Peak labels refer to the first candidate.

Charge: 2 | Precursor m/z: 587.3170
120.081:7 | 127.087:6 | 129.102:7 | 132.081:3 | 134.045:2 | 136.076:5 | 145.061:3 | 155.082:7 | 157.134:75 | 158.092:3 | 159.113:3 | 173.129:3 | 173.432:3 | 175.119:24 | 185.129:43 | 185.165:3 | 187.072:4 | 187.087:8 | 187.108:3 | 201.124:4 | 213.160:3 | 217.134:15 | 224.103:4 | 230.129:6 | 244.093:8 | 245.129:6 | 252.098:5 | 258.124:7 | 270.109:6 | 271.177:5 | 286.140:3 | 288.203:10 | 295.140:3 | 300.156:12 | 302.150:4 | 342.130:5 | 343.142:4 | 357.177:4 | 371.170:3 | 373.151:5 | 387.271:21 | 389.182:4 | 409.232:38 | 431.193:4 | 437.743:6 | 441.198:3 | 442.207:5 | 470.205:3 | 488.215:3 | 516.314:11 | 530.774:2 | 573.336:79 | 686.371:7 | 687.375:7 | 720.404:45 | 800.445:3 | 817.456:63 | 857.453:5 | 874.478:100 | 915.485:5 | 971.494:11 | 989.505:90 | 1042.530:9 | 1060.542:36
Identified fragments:
- y1 +R, 175.12
- y2 +L, 288.20
- y3 +V, 387.27
- y4 +E, 516.31
- y5 +G, 573.34
- y6 +F, 720.40
- y7 +P, 817.46
- y7^2+, 409.23
- y8 +G, 874.48
- y8^2+, 437.74
- y9 +D, 989.51
- y10 +A, 1060.54
- y10^2+, 530.77
- b2 +LA, 185.13
- b3 +D, 300.16
- b4 +G, 357.18
- y1-17, 158.09
- y2-17, 271.18
- y8-17, 857.45
- y9-18, 971.49
- y10-18, 1042.53
- a2, 157.13
- internal GP-28, 127.09
- internal GP, 155.08
- internal VL-28, 185.17
- internal AD, 187.07
- internal VL, 213.16
- internal PF-28, 217.13
- internal ADG, 244.09
- internal PF, 245.13
- internal DGP, 270.11
- internal GEV, 286.14
- internal GPF, 302.15
- internal PFGE, 431.19
- immonium F, 120.08
Shortlist: {"LADGPFGEVLR": 0.99}
PTMs: none
Elemental formula: C53H84N14O16
Calculated monoisotopic mass: 1172.6190 Da
Matched intensity: 86%
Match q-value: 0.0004
Protein: Sucrose synthase (SBSS2, Q6SJP5)
Residues: 59-69
Species: Beta vulgaris

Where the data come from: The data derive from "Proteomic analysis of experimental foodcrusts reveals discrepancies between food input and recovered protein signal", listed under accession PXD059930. Peptides were generated by digestion with trypsin. Tandem mass spectra were obtained on Orbitrap Fusion by means of HCD fragmentation.